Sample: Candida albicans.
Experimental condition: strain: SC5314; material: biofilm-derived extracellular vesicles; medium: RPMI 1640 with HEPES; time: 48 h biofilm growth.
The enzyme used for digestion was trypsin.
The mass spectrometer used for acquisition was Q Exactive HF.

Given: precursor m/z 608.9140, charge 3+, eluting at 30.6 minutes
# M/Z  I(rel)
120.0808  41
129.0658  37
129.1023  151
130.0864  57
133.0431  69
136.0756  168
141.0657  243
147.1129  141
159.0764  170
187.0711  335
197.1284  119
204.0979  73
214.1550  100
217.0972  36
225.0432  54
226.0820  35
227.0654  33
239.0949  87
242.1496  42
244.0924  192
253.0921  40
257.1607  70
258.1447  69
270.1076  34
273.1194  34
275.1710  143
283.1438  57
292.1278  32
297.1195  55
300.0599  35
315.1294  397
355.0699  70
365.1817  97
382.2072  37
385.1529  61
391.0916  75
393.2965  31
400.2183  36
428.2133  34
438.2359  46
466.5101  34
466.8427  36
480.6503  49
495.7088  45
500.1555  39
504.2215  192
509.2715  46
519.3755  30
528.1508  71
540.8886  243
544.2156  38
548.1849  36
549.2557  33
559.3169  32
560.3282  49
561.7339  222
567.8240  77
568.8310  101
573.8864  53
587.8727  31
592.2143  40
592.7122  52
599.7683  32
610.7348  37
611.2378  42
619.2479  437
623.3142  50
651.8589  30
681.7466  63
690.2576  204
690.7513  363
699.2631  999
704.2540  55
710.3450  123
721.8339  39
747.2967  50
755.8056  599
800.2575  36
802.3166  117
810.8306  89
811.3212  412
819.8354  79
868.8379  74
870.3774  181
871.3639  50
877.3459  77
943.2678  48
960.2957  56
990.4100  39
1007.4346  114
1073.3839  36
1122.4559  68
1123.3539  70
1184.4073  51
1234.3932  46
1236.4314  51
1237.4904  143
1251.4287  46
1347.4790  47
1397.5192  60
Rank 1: ADQIC[+57.0215]N[+0.9840]DHC[+57.0215]SNAYQK [0.99]
Backbone bonds with an ion: 14 of 14
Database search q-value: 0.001
Species: Candida albicans
Residues the ladder does not order: none
Fragment matches:
- 699.2631: y11++
- 755.8056: y12++
- 619.2479: y10++
- 811.3212: y13-NH3++
- 315.1294: b3
- 690.7513: y11-NH3++
- 187.0711: b2
- 561.7339: y9++
- 690.2576: y11-H2O++
- 504.2215: y8++
- 244.0924: DQ internal
- 870.3774: y7
- 159.0764: a2
- 136.0756: Imm-Y
- 129.1023: y1-H2O
- 275.1710: y2
- 1237.4904: y10
- 147.1129: y1
- 710.3450: y6
- 1007.4346: y8
- 214.1550: QI-CO internal
- 810.8306: y13-H2O++
- 819.8354: y13++
- 877.3459: y14++
- 391.0916: C[+57.0215]N[+0.9840]D internal
- 868.8379: y14-NH3++
- 528.1508: C[+57.0215]N[+0.9840]DH internal
- 257.1607: y2-H2O
- 133.0431: Imm-C(cam)
- 258.1447: y2-NH3
- 1122.4559: y9
- 1397.5192: y11
- 130.0864: y1-NH3
- 297.1195: b3-H2O
- 592.7122: b10-H2O++
- 1184.4073: b10-H2O
- 747.2967: y12-NH3++
- 623.3142: y5
- 438.2359: y3
- 509.2715: y4
- 495.7088: y8-NH3++
- 611.2378: y10-NH3++ isotope
- 242.1496: QI internal
- 253.0921: DH internal
- 990.4100: y8-NH3
- 500.1555: DHC[+57.0215]S internal
- 610.7348: y10-NH3++
- 400.2183: a4
- 273.1194: SNA internal
- 428.2133: b4
- 292.1278: YQ internal